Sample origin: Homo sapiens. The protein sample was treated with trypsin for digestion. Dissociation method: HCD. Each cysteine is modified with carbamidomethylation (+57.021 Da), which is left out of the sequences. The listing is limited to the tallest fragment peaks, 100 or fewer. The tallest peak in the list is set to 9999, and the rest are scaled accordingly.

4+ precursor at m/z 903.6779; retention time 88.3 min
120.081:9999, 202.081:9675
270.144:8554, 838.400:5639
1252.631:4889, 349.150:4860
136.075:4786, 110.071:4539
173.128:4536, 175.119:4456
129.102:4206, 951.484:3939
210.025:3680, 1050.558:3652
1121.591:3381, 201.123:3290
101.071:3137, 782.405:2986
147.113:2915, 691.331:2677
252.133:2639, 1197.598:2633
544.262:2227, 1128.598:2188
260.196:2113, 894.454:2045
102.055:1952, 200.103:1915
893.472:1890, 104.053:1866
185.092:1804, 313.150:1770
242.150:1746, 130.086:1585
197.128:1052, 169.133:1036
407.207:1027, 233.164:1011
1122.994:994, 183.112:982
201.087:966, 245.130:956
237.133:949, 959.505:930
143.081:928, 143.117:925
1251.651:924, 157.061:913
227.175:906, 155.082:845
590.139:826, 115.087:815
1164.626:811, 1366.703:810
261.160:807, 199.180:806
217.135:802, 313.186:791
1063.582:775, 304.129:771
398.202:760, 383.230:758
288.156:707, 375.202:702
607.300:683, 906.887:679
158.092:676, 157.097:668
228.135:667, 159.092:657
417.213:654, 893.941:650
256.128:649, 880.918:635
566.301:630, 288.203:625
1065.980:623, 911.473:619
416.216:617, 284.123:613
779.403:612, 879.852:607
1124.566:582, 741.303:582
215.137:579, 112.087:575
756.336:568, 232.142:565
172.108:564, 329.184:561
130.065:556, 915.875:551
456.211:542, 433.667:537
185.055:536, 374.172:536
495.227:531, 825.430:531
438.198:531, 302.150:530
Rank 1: ISSIQATTAAGSGHPTSCCSAAEIMAVLFFHTMR isolated at M+1
ID confidence: 85%
Alternative assignments: another sequence or form (15%)
Modified residues: only the fixed ones; Explained intensity: 51%; Backbone bonds with an ion: 12 of 33; Protein: Transketolase (TKT, P29401); Species: Homo sapiens; Observed mass: 3610.682 Da (M+1 peak); Residues whose order the peaks leave open: I1-S2, I4-T16, S17-I24, T32-M33
Annotated peaks: {"175.119": "y1", "407.207": "y3", "544.262": "y4", "691.331": "y5", "838.400": "y6", "951.484": "y7", "1050.558": "y8", "1121.591": "y9", "1252.631": "y10", "1065.980": "y18++", "201.123": "b2", "288.156": "b3", "158.092": "y1-NH3", "183.112": "b2-H2O", "270.144": "b3-H2O", "383.230": "b4-H2O", "173.128": "a2", "200.103": "int AAG", "202.081": "int GSG", "313.186": "int IQA", "329.184": "int SIQ", "374.172": "int EIM", "416.216": "int SSIQ", "101.071": "imm(Q)", "102.055": "imm(E)", "104.053": "imm(M)", "110.071": "imm(H)", "112.087": "imm(R-NH3)", "120.081": "imm(F)"}